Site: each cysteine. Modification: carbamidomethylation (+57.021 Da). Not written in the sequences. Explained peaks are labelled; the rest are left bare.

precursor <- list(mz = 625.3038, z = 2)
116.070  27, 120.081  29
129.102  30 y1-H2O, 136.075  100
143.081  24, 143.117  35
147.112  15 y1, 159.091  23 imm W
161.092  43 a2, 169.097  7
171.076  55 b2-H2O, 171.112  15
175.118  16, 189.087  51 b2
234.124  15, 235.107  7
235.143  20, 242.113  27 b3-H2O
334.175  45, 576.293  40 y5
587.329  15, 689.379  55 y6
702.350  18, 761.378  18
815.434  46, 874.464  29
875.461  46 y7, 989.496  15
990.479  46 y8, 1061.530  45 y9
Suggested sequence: STADWLEQTAK
Confidence: 99%
Elemental formula: C54H84N14O20 | Precursor mass error: -4.5 ppm | Backbone bonds with an ion: 6 of 10 | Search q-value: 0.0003 | Species: Pseudomonas putida

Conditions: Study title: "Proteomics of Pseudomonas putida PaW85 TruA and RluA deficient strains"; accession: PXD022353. Species sampled: Pseudomonas putida KT2440. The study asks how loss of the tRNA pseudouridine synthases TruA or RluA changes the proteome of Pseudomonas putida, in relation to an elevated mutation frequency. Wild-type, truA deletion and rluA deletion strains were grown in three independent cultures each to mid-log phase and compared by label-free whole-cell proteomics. The sample: strain: PaW85 (KT2440 isogenic); material: whole cells; genotype: wild type; medium: M9 glucose + casamino acids; time: mid-log phase. The sample was digested using trypsin. What were the spectra measured on? LTQ Orbitrap XL.